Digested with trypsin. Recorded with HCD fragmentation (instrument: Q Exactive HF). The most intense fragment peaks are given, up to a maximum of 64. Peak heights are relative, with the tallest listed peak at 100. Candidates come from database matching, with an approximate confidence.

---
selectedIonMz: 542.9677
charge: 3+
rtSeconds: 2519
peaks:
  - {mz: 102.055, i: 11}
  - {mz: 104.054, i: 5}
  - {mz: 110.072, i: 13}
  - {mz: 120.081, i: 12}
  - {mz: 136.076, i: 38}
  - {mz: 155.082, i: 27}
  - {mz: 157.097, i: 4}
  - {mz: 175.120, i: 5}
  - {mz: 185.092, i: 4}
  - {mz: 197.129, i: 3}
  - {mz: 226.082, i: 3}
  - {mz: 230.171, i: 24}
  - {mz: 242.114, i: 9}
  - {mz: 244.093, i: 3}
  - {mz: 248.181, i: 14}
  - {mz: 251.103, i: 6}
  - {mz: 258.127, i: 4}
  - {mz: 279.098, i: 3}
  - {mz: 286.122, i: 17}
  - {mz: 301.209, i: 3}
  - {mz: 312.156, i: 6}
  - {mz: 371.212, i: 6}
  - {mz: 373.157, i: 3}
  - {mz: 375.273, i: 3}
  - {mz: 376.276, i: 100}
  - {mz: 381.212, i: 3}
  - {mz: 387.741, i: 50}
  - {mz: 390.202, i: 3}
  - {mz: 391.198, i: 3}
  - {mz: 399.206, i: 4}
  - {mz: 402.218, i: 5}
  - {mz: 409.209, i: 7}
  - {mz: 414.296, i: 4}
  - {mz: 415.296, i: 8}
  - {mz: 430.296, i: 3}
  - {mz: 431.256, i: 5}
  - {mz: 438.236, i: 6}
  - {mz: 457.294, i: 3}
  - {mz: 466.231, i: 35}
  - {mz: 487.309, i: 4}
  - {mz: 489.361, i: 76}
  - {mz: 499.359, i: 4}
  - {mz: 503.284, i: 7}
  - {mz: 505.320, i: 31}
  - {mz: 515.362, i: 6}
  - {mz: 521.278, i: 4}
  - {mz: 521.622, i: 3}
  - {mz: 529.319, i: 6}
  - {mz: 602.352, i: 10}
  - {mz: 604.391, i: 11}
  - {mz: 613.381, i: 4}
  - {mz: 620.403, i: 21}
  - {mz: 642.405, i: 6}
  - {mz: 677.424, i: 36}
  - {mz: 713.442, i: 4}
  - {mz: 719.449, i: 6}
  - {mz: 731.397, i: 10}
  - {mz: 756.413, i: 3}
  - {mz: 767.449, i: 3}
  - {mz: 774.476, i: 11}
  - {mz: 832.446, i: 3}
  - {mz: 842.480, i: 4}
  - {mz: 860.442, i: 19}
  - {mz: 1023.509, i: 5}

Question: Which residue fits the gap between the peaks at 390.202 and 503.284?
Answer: A gap of 113.082 fits leucine or isoleucine (L/I), residue mass 113.084.

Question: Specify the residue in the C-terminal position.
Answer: K, lysine.

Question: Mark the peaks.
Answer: 376.276 (y1), 505.320 (y2), 604.391 (y3), 767.449 (y4), 390.202 (b1), 503.284 (b2), 602.352 (b3), 731.397 (b4), 860.442 (b5), 1023.509 (b6), 487.309 (y2-H2O), 832.446 (a5), 102.055 (imm. E), 136.076 (imm. Y), 230.171 (whole tag)

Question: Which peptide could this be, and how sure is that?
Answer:
- [+229.1629]-C[+57.0215]LVEEYVEK[+229.1629] 99%

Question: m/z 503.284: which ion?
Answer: You are looking at b2 at m/z 503.284, which corresponds to the first 2 residues (CL), charge 1+.

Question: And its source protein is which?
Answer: Mapk-regulated corepressor-interacting protein 1 (Mcrip1, B0BN72), residues 61 to 69; the same sequence is also encoded elsewhere (other genes: 1).

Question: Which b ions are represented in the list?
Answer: b1, b2, b3, b4, b5 and b6.

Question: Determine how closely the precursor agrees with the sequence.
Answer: The error is +4.4 ppm relative to the theoretical m/z of 542.9653.